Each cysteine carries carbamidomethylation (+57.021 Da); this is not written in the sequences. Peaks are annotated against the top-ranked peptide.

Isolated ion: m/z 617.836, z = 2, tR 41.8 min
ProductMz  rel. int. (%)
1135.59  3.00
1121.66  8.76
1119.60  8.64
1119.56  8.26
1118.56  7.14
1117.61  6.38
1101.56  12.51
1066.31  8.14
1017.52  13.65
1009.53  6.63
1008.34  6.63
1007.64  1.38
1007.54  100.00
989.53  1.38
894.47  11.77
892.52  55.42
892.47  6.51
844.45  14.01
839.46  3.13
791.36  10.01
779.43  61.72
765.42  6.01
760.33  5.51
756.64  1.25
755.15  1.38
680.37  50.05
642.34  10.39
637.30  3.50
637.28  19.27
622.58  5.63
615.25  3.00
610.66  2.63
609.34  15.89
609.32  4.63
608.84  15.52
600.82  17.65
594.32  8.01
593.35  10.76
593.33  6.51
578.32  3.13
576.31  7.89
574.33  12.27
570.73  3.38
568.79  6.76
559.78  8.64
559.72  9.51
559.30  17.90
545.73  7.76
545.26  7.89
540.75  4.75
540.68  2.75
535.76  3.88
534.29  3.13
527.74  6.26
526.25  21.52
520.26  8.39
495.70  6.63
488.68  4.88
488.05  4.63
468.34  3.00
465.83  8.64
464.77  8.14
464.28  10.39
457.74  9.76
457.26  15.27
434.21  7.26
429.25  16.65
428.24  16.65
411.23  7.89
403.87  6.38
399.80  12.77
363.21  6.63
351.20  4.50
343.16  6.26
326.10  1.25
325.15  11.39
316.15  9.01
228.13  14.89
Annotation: 351.20 -> y3, 464.28 -> y4, 593.33 -> y5, 680.37 -> y6, 779.43 -> y7, 892.52 -> y8, 1007.54 -> y9, 1135.59 -> y10, 228.13 -> b2, 343.16 -> b3, 642.34 -> b6, 576.31 -> y5-NH3, 989.53 -> y9-H2O, 1117.61 -> y10-H2O, 1118.56 -> y10-NH3, 559.30 -> y10-H2O^2+, 559.78 -> y10-NH3^2+, 325.15 -> b3-H2O, 608.84 -> precursor-H2O^2+, 609.32 -> precursor-NH3^2+, 316.15 -> internal VSE, 609.34 -> precursor-H2O^2+ M+1, 1119.56 -> y10-NH3 M+1
Candidate: VQDIVSEIFGK
Probability: 0.99
Monoisotopic mass: 1233.6605 Da
Intensity explained: 50%
Backbone bonds with an ion: 8 of 10
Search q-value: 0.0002
Measured neutral mass: 1233.657 Da

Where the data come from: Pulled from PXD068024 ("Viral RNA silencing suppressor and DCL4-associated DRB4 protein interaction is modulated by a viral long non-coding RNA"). The material is from Nicotiana benthamiana. Conditions of this sample: material: leaf; treatment: TurboID-EYFP-p14 (bait); extract: streptavidin enrichment of biotinylated proteins; dose: 200 µM biotin; time: 40 h post-infiltration plus 6 h biotin; method: timsTOF Pro 2, DDA. Protease used: trypsin.